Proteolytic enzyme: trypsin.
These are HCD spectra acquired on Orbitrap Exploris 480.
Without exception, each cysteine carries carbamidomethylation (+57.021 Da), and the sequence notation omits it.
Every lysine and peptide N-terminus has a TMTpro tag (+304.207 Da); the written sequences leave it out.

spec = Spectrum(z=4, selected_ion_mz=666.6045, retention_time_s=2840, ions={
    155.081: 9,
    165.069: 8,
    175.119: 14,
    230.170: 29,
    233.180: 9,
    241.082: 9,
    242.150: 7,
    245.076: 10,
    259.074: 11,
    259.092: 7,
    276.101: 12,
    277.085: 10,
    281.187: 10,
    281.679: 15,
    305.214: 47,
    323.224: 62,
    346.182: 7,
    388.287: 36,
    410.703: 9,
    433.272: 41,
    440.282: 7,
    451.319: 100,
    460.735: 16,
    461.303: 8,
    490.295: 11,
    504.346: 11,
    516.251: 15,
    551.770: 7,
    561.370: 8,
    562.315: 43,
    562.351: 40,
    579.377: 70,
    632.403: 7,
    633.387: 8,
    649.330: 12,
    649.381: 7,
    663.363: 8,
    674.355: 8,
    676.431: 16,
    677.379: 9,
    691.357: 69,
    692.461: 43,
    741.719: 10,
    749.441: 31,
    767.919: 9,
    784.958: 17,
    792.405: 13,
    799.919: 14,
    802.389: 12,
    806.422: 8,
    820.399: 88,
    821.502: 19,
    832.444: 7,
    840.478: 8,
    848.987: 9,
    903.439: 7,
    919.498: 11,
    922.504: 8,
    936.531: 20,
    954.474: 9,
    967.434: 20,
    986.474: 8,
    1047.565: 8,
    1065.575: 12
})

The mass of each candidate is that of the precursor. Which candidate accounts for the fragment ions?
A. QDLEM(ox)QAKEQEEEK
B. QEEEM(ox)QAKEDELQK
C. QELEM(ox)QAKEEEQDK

The answer is B.

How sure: 99%
Annotation: 451.319 (y1) | 579.377 (y2) | 692.461 (y3) | 821.502 (y4) | 936.531 (y5) | 1065.575 (y6) | 749.441 (y7++) | 784.958 (y8++) | 848.987 (y9++) | 922.504 (y10++) | 433.272 (b1) | 562.315 (b2) | 691.357 (b3) | 820.399 (b4) | 967.434 (b5) | 799.919 (b8++) | 986.474 (b11++) | 561.370 (y2-H2O) | 562.351 (y2-NH3) | 281.679 (y2-NH3++) | 919.498 (y5-NH3) | 1047.565 (y6-H2O) | 840.478 (y9-NH3++) | 802.389 (b4-H2O) | 903.439 (b5-CH4SO) | 663.363 (a3) | 792.405 (a4) | 241.082 (internal-EE-H2O) | 242.150 (internal-LQ) | 245.076 (internal-ED) | 259.074 (internal-EM(ox)-H2O) | 259.092 (internal-EE) | 276.101 (internal-M(ox)Q) | 277.085 (internal-EM(ox)) | 504.346 (internal-AK) | 632.403 (internal-QAK) | 633.387 (internal-AKE) | 677.379 (internal-KED) | 806.422 (internal-KEDE) | 305.214 (whole tag)